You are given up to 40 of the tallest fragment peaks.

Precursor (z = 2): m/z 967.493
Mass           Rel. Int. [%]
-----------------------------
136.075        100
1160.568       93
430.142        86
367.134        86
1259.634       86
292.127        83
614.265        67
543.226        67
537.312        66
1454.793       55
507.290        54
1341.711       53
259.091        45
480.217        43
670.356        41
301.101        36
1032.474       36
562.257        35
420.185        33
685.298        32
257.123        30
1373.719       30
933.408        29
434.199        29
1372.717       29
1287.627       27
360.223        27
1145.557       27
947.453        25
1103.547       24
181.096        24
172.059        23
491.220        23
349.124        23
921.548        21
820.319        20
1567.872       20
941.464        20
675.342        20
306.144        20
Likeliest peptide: AAYQQIVGGVNYYFNVK - near certain, 99%
Modified residues: none | Calculated mass: 1932.9734 Da | Explained intensity: 40% | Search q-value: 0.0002 | From protein: Cystatin-D (CST5, P28325) | Position in protein: 73-89 | Order not fixed by the main ion series: A1-Y3, G9-V10, N11-Y12, N15-K17
Assignments: [(360.223, "y_3"), (507.290, "y_4"), (670.356, "y_5"), (947.453, "y_7"), (1103.547, "y_9"), (1160.568, "y_10"), (1259.634, "y_11"), (1372.717, "y_12"), (306.144, "b_3"), (434.199, "b_4"), (562.257, "b_5"), (675.342, "b_6"), (420.185, "int. YQQ"), (491.220, "int. AYQQ"), (136.075, "imm. Y"), (1373.719, "y_12+i")]

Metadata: The origin of the sample is Homo sapiens. Experimental condition: material: saliva. For digestion, trypsin was used. Recorded with HCD fragmentation (instrument: Q Exactive).